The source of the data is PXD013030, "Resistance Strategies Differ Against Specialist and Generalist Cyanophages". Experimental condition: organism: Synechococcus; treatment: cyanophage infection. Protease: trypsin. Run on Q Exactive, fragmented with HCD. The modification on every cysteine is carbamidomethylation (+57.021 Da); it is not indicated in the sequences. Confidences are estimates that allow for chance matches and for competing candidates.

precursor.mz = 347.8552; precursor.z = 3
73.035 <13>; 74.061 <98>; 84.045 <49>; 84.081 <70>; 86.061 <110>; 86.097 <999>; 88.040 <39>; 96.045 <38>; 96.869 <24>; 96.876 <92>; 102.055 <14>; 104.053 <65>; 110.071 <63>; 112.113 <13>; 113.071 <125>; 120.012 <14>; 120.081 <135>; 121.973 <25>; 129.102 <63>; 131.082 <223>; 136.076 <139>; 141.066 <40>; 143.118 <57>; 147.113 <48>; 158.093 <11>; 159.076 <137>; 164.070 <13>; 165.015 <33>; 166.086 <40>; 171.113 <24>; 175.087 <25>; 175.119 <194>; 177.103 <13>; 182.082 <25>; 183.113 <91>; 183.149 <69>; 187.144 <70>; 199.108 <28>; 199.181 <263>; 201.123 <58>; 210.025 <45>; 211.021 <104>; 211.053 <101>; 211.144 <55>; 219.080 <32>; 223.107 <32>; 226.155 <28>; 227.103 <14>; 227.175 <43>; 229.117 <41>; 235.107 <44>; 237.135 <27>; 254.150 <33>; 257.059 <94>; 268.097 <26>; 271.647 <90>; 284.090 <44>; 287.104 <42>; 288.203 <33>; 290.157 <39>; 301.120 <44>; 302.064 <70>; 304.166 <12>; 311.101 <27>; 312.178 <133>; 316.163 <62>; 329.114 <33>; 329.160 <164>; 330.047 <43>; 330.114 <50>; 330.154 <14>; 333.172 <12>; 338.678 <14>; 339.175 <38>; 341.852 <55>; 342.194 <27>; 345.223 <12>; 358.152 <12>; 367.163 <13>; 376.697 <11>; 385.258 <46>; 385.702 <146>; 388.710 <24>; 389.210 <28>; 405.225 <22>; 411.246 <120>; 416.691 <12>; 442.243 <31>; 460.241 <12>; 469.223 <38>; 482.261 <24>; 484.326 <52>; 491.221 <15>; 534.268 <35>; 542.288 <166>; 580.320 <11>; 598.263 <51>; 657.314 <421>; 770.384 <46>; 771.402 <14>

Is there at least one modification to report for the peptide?
The answer is no.

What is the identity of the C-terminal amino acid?
R, that is, arginine.

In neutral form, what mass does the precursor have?
1040.544 Da, obtained as 3 × (m/z − 1.00728).

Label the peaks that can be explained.
175.119 [y1 +R], 312.178 [y2 +H], 411.246 [y3 +V], 542.288 [y4 +M], 271.647 [y4^2], 657.314 [y5 +D], 329.160 [y5^2], 385.702 [y6^2 +I], 442.243 [y7^2 +L], 159.076 [b2 +GT], 158.093 [y1-NH3], 376.697 [y6-H2O^2], 141.066 [b2-H2O], 254.150 [b3-H2O], 482.261 [b5-H2O], 131.082 [a2], 341.852 [parent-H2O^3], 199.181 [LI-CO internal], 201.123 [ID-CO internal], 227.175 [LI internal], 229.117 [ID internal], 237.135 [VH internal], 74.061 [immonium T], 86.097 [immonium L/I], 88.040 [immonium D], 104.053 [immonium M], 110.071 [immonium H]

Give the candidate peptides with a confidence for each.
GTLIDMVHR (99%)

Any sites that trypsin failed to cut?
Count: 0.